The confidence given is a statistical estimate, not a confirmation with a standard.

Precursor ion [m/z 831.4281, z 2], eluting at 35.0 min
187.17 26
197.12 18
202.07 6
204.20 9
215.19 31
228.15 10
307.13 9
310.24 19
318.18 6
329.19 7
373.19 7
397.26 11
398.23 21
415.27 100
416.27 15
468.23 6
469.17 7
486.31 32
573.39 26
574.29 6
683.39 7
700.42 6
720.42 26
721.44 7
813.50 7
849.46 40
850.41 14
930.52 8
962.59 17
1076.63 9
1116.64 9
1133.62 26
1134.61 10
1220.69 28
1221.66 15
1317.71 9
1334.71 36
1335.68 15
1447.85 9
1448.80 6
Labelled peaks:
* 187.17 = a2 or y2-NH3
* 197.12 = b2-H2O
* 204.20 = y2
* 215.19 = b2
* 310.24 = b3-H2O
* 318.18 = y3
* 397.26 = y4-H2O
* 398.23 = y4-NH3
* 415.27 = y4
* 416.27 = y4 iso1
* 468.23 = y5-H2O
* 469.17 = y5-NH3
* 486.31 = y5
* 573.39 = y6
* 574.29 = y6 iso1
* 683.39 = b7-NH3
* 700.42 = b7
* 720.42 = y7
* 721.44 = y7 iso1
* 813.50 = b8
* 849.46 = y8
* 850.41 = y8 iso1
* 962.59 = y9
* 1076.63 = y10
* 1116.64 = y11-NH3
* 1133.62 = y11
* 1134.61 = y11 iso1
* 1220.69 = y12
* 1221.66 = y12 iso1
* 1317.71 = y13-NH3
* 1334.71 = y13
* 1335.68 = y13 iso1
* 1447.85 = y14
* 1448.80 = y14 iso1
Likeliest peptide: ITINSGNIEFSAPNGK
Est. probability: 99%
Next best: none in contention
Modifications: none
Calculated monoisotopic mass: 1660.8420 Da
Mass error: -0.2 ppm
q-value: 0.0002
From protein: Rhs element Vgr protein (Ccel_1509, B8I235)
Residues: 182-197
Taxon: Ruminiclostridium cellulolyticum
Neutral mass: 1660.842 Da
Order not shown by the fragments: I1-T2, G15-K16

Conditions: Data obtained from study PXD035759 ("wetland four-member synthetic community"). A four-species synthetic wetland community (cellulolytic fermenter, sulfate reducer, hydrogenotrophic and acetoclastic methanogens) was grown on cellulose for 7 days, with or without daily sulfate addition, to study cross-feeding and the response to sulfate intrusion. Sample details: organism: Ruminiclostridium cellulolyticum + Desulfovibrio vulgaris + Methanospirillum hungatei + Methanosaeta concilii; strain: H10 + Hildenborough + JF-1 + GP6; material: cells (quad-culture cell pellet); medium: modified VM medium with 10 g/L cellulose. Proteolytic enzyme: trypsin. Recorded with HCD fragmentation (instrument: LTQ Orbitrap Elite). Fragments were measured at unit resolution, so match them within 0.5 m/z.